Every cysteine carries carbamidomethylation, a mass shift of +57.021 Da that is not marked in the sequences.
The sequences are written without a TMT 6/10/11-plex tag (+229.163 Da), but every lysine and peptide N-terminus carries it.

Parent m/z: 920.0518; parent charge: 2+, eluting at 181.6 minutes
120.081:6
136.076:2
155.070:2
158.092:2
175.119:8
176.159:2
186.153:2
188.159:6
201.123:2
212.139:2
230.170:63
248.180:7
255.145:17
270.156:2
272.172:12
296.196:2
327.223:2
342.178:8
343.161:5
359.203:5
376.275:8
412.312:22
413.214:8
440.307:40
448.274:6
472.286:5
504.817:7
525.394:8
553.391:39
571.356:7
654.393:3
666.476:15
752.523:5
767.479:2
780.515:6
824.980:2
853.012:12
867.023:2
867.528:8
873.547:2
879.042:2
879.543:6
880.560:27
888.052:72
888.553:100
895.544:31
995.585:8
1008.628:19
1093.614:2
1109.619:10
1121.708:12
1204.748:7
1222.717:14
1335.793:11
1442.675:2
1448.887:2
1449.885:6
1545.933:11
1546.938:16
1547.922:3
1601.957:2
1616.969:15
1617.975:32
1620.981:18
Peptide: PLLLNDLLM(+15.99)VLSPR
Reliability: 99%
Not ruled out: none close
Molecular formula: C81[13C]4H148N19[15N]O22S; Monoisotopic mass: 1838.0902 Da; Precursor error: -0.6 ppm; Cleavages seen: 13 of 13; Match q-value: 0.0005; Protein's organism: Homo sapiens; Neutral mass: 1838.089 Da; Order not fixed by the main ion series: none
Fragment assignments: 175.119 is y1, 272.172 is y2, 359.203 is y3, 472.286 is y4, 571.356 is y5, 327.223 is b1, 440.307 is b2, 553.391 is b3, 666.476 is b4, 780.515 is b5, 895.544 is b6, 1008.628 is b7, 1121.708 is b8, 158.092 is y1-NH3, 255.145 is y2-NH3, 342.178 is y3-NH3, 654.393 is y6-CH4SO, 767.479 is y7-CH4SO, 880.560 is y8-CH4SO, 995.585 is y9-CH4SO, 1222.717 is y11-CH4SO, 1335.793 is y12-CH4SO, 1448.887 is y13-CH4SO, 1204.748 is b9-CH4SO, 412.312 is a2, 525.394 is a3, 752.523 is a5, 888.052 is prec-CH4SO++, 343.161 is int LND, 230.170 is intact tag, 888.553 is prec-CH4SO++ isotope

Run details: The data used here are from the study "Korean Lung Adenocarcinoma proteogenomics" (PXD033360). The analysed material came from Homo sapiens. Peptides were generated by digestion with trypsin. Run on Q Exactive, fragmented with HCD.